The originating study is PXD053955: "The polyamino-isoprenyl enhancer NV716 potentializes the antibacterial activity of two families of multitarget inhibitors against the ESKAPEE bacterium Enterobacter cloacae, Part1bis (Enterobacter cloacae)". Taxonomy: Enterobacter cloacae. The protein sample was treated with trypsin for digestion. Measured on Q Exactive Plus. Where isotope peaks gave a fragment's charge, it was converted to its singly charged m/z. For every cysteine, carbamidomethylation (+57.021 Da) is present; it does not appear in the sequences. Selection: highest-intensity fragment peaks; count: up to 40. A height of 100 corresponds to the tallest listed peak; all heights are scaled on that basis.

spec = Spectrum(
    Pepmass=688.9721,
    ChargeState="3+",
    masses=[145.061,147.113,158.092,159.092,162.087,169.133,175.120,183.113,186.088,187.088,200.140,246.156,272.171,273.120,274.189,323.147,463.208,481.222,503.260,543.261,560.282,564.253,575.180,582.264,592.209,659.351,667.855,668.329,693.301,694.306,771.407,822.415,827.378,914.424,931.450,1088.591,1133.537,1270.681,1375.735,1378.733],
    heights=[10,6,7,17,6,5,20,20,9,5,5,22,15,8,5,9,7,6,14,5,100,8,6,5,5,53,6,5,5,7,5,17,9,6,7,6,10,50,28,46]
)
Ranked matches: {"GM(ox)GESNPVTGSTCDNVK(carb)PR": "40%"}
Precursor neutral mass: 2063.894 Da
Fragment annotation:
| m/z | ion |
|---|---|
| 175.120 | y1 |
| 272.171 | y2 |
| 771.407 | y6 |
| 931.450 | y7 |
| 592.209 | b6 |
| 158.092 | y1-NH3 |
| 914.424 | y7-NH3 |
| 575.180 | b6-NH3 |